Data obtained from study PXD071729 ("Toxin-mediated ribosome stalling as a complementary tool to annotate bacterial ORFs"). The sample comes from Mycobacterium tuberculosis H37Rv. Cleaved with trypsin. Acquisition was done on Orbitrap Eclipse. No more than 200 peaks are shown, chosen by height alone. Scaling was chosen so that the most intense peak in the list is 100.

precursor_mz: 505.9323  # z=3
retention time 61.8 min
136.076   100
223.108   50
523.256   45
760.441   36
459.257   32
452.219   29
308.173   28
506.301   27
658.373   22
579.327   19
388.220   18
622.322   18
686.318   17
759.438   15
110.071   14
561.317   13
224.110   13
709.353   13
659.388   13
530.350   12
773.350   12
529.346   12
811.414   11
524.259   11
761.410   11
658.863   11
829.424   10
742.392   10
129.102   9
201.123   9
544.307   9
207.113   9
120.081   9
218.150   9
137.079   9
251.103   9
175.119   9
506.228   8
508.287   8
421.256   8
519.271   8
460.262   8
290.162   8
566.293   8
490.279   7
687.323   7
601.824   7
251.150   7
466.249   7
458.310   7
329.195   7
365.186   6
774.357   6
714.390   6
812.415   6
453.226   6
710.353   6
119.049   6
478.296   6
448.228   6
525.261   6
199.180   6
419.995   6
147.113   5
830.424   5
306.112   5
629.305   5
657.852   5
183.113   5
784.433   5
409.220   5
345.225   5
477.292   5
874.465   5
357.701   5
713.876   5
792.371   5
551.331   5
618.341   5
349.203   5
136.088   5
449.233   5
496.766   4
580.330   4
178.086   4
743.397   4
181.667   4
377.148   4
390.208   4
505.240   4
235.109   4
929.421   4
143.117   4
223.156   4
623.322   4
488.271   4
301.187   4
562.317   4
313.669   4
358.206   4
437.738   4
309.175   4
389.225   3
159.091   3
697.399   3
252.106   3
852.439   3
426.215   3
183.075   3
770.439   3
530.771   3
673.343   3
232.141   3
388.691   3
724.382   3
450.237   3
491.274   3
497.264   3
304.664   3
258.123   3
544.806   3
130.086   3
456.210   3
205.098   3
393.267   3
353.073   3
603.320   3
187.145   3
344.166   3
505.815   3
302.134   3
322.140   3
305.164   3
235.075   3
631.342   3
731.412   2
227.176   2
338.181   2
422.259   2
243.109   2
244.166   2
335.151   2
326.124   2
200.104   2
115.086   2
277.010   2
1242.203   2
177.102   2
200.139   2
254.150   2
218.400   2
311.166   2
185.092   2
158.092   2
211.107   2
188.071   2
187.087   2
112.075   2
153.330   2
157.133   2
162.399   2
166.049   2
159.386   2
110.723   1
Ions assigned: 110.071: immonium H; 201.123: a2; 175.119: y1; 566.293: y10++; 466.249: y4; 329.195: y3; 874.465: y8; 437.738: y8++; 159.091: immonium W; 530.771: y9++; 232.141: y2; 603.320: y5; 344.166: y6-NH3++; 158.092: y1-NH3; 211.107: b2-H2O
Call: EVGVAWIGTHHPGR (90%)
Elemental formula: C68H102N22O18
Monoisotopic mass: 1514.7742 Da
Precursor error: +0.5 ppm
Share of listed intensity explained: 7%
Backbone bonds with an ion: 8 of 13
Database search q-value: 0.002
Protein: Probable glycerophosphodiester phosphodiesterase 1 (glpQ1, P9WMU3)
Residues: 246-259
Protein's organism: Mycobacterium tuberculosis
Probable co-eluting peptide: GIHISAYSYASM(+15.99)AK/3 at m/z 505.58, with 147.113: y1; 218.150: y2; 308.173: b3; 365.186: y3; 421.256: b4; 452.219: y4; 508.287: b5; 523.256: y5; 579.327: b6; 686.318: y6; 742.392: b7; 773.350: y7; 829.424: b8